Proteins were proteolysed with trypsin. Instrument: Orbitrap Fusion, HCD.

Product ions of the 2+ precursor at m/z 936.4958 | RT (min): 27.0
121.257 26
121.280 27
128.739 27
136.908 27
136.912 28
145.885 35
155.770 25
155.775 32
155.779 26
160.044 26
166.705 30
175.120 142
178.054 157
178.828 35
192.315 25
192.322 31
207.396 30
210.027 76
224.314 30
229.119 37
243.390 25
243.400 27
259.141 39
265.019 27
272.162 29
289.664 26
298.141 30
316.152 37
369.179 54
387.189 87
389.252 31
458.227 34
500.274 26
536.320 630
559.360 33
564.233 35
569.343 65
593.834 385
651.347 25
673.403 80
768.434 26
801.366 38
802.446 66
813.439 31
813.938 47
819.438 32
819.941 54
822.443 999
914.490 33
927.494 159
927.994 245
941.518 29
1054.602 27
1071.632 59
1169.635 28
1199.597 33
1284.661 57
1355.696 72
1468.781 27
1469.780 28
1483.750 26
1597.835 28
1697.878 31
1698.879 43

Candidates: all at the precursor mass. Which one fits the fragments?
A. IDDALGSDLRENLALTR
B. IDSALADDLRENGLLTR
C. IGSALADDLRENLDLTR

Answer B: IDSALADDLRENGLLTR.

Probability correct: 0.99
Annotation: y1 +R = 175.120, y3 +LT = 389.252, y5 +GL = 559.360, y6 +N = 673.403, y7 +E = 802.446, y9 +LR = 1071.632, y9++ = 536.320, y10++ +D = 593.834, y11++ +D = 651.347, y15++ = 822.443, b2 +ID = 229.119, b3 +S = 316.152, b4 +A = 387.189, b5 +L = 500.274, b8 +ADD = 801.366, b11 +LRE = 1199.597, b14 +NGL = 1483.750, b16 +LT = 1697.878, y2-NH3 = 259.141, y8-NH3 = 941.518, y9-NH3 = 1054.602, y10-NH3 = 1169.635, y11-NH3 = 1284.661, y12-NH3 = 1355.696, y13-NH3 = 1468.781, y15-H2O++ = 813.439, b3-H2O = 298.141, b4-H2O = 369.179, precursor-H2O++ = 927.494, precursor-NH3++ = 927.994, int SAL = 272.162, y15-H2O++ isotope = 813.938, y13-NH3 isotope = 1469.780, b16 isotope = 1698.879